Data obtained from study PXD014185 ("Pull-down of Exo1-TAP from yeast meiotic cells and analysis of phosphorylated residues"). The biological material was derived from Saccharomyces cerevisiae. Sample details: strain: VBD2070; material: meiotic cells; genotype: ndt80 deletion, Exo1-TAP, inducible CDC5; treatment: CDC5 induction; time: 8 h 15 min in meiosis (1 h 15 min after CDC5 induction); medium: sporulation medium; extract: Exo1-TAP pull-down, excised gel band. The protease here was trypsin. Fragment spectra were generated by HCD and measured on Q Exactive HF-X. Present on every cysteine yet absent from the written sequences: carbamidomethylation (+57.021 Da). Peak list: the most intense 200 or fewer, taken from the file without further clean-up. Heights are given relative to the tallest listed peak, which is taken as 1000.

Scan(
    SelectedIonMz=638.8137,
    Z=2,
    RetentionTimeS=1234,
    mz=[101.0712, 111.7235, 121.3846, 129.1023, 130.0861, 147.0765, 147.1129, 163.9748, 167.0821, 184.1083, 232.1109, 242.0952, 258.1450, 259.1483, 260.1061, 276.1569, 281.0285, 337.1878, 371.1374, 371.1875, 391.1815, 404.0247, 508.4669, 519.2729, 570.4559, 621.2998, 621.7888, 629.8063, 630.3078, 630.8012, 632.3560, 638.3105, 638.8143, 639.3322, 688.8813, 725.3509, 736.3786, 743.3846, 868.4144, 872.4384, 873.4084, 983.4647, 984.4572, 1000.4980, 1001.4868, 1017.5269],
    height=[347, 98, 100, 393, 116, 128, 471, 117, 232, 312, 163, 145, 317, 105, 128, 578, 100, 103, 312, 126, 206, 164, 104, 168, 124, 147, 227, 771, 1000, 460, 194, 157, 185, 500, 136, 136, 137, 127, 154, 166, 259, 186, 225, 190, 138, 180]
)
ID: QMQQELKDEK
Assignment confidence: secure
Chemical formula: C52H89N15O20S | Theoretical neutral mass: 1275.6129 Da | Error: -0.0 ppm | Matched intensity: 63% | Neutral mass: 1275.613 Da | Order taken from the database: Q1-M2, Q3-E5
Peak annotations: 101.07 = a1 | 129.10 = y1-H2O | 130.09 = y1-NH3 | 147.11 = y1 | 232.11 = a2 | 242.10 = b2-H2O | 258.15 = y2-H2O | 259.15 = y2-H2O isotope | 260.11 = b2 | 276.16 = y2 | 371.14 = b3-NH3 | 391.18 = y3 | 519.27 = y4 | 629.81 = p-H2O++ | 630.31 = p-NH3++ | 632.36 = y5 | 638.81 = p++ | 743.38 = y6-H2O | 872.44 = y7-NH3 | 983.46 = b8-H2O | 984.46 = b8-NH3 | 1000.50 = y8-NH3 | 1001.49 = b8 | 1017.53 = y8